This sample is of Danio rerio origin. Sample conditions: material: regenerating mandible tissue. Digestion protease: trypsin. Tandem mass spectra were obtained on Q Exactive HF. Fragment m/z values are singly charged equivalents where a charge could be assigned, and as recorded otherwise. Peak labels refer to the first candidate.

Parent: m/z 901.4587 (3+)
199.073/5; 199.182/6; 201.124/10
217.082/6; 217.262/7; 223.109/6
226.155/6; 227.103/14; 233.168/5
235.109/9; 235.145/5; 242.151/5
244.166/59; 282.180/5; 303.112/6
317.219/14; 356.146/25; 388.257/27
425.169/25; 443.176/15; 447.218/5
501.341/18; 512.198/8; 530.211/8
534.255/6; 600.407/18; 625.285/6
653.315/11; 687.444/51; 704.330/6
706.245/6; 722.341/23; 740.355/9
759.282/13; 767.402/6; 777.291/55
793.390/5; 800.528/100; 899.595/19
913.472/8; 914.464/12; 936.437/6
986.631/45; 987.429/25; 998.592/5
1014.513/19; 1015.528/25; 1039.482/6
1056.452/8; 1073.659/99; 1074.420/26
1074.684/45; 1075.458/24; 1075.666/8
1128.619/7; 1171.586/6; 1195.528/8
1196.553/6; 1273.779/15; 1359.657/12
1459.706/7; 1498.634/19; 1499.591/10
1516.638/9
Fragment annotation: 317.219 (y3), 388.257 (y4), 501.341 (y5), 600.407 (y6), 687.444 (y7), 800.528 (y8), 899.595 (y9), 986.631 (y10), 1073.659 (y11), 1273.779 (y13), 217.082 (b2), 706.245 (b7), 777.291 (b8), 987.429 (b10), 1516.638 (b15), 199.073 (b2-H2O), 759.282 (b8-H2O), 1056.452 (b11-H2O), 1498.634 (b15-H2O), 201.124 (int LS), 227.103 (int PE), 242.151 (int IAG), 282.180 (int APL), 356.146 (int PEE), 443.176 (int SPEE), 653.315 (int PLSPEE)
Candidate peptides:
  TDMGGPM(+15.99)APLSPEESISSVLSVIAGLK 0.55
  TDM(+15.99)GGPMAPLSPEESISSVLSVIAGLK 0.40
Positional isomers that this scan does not fully resolve.
Source protein: Uncharacterized protein LOC550490 (zgc:86794, Q568E7)
Location: 212-238
Protein's organism: Danio rerio
Observed mass: 2701.354 Da